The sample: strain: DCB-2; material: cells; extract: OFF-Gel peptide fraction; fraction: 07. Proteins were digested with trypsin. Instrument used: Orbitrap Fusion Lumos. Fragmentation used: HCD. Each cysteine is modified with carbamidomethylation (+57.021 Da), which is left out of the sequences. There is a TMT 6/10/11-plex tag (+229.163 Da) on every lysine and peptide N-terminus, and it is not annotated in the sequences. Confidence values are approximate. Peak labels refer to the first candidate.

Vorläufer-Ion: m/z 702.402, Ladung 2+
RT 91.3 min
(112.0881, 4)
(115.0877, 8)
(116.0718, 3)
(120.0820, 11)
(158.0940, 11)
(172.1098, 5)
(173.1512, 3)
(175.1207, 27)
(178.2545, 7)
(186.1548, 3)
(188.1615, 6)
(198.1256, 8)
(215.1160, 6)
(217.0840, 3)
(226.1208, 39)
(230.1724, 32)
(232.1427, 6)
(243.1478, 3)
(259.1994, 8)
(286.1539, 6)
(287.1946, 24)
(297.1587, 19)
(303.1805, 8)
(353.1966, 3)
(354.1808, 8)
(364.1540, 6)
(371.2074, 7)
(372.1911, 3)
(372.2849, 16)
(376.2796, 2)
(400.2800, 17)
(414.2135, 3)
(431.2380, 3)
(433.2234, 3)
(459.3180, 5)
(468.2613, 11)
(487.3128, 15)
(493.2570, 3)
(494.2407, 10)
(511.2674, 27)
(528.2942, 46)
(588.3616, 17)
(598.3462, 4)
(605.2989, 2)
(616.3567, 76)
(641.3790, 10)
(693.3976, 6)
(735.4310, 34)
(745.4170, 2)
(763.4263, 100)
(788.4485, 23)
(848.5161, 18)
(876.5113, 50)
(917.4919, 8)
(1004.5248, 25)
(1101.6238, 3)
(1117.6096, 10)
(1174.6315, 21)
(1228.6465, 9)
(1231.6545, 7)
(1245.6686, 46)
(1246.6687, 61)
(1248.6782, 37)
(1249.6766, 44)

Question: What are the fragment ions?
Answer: [(175.12, "y1"), (232.14, "y2"), (303.18, "y3"), (431.24, "y4"), (528.29, "y5"), (641.38, "y6"), (788.45, "y7"), (917.49, "y8"), (1004.52, "y9"), (1117.61, "y10"), (287.19, "b1"), (400.28, "b2"), (487.31, "b3"), (616.36, "b4"), (763.43, "b5"), (876.51, "b6"), (1101.62, "b8"), (158.09, "y1-NH3"), (215.12, "y2-NH3"), (286.15, "y3-NH3"), (414.21, "y4-NH3"), (511.27, "y5-NH3"), (598.35, "b4-H2O"), (745.42, "b5-H2O"), (259.20, "a1"), (372.28, "a2"), (459.32, "a3"), (588.36, "a4"), (735.43, "a5"), (848.52, "a6"), (693.40, "p-H2O++"), (198.13, "internal PQ-CO"), (217.08, "internal SE"), (226.12, "internal PQ"), (297.16, "internal PQA"), (354.18, "internal PQAG"), (364.15, "internal SEF"), (112.09, "Imm-R-NH3"), (120.08, "Imm-F"), (230.17, "cleaved tag")]

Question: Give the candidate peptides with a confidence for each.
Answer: GLSEFIPQAGR
ID confidence: near certain, 99%
Not ruled out: none found

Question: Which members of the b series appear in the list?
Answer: b1, b2, b3, b4, b5, b6 and b8.

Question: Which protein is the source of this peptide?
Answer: Lipid II isoglutaminyl synthase (glutamine-hydrolyzing) subunit MurT (murT, B8G283), residues 308 to 318.

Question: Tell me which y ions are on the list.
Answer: y1, y2, y3, y4, y5, y6, y7, y8, y9 and y10.